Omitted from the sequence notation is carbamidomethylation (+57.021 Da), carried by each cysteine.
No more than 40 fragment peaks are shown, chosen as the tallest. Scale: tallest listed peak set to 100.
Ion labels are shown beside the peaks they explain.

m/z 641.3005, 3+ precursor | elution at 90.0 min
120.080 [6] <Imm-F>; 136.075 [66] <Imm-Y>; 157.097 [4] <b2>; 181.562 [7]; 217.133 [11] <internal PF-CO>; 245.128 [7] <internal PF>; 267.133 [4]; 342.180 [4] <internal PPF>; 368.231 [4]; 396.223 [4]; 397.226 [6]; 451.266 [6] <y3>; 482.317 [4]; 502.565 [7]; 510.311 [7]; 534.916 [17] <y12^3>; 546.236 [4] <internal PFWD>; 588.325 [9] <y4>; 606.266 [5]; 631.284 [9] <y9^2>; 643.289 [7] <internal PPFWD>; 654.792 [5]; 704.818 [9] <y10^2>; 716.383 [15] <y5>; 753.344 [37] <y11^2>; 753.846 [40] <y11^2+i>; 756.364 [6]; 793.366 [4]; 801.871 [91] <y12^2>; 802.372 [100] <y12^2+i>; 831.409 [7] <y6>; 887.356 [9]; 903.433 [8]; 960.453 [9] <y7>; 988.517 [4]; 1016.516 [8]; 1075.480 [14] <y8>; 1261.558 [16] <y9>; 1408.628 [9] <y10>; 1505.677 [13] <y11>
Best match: VGYPPFWDEDQHRLY
Confidence in the match: 99%
Mods: none
Calculated mass: 1920.8795 Da
Precursor error: +0.1 ppm
Explained intensity: 84%
Bonds covered: 11 of 14
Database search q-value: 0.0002
Neutral mass: 1920.880 Da
Residues whose order the peaks leave open: V1-G2, R13-Y15

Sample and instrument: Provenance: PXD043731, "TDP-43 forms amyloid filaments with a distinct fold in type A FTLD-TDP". The origin of the sample is Homo sapiens. The study determines cryo-EM structures of assembled TDP-43 filaments from prefrontal cortex of individuals with type A FTLD-TDP. Mass spectrometry of the sarkosyl-insoluble, pronase-treated filament fraction was used to identify post-translational modifications of assembled TDP-43. The two runs are STAGE-tip fractions of chymotryptic digests; there is no control group. Digest: chymotrypsin. Spectra from Orbitrap Eclipse, fragmentation method HCD.